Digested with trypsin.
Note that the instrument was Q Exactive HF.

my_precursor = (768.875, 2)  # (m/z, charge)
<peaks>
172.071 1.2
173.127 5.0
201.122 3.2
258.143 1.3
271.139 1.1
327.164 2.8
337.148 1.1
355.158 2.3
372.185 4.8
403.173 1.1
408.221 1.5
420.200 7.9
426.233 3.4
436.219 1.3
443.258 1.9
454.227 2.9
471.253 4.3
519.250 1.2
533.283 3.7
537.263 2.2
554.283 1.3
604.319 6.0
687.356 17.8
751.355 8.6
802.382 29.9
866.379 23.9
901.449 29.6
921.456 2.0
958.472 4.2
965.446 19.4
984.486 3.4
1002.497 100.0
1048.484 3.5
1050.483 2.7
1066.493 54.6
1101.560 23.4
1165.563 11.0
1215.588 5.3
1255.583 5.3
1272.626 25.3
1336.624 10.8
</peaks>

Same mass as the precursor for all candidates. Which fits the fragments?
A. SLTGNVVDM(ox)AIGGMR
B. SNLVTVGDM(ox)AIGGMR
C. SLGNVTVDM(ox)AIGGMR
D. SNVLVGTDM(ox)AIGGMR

Pick C, SLGNVTVDM(ox)AIGGMR. The matched b and y ions number 8 for A, 5 for B, 13 for C and 5 for D.

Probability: 99%
Explained peaks: 173.127 = a2, 201.122 = b2, 258.143 = b3, 271.139 = int. GNV, 355.158 = b4-NH3, 372.185 = b4, 403.173 = y4-NH3, 420.200 = y4, 443.258 = a5, 454.227 = b5-NH3, 471.253 = b5, 533.283 = y5, 604.319 = y6, 687.356 = y7-CH4SO, 751.355 = y7, 802.382 = y8-CH4SO, 866.379 = y8, 901.449 = y9-CH4SO, 965.446 = y9, 1002.497 = y10-CH4SO, 1048.484 = y10-H2O, 1066.493 = y10, 1101.560 = y11-CH4SO, 1165.563 = y11, 1272.626 = y13-CH4SO, 1336.624 = y13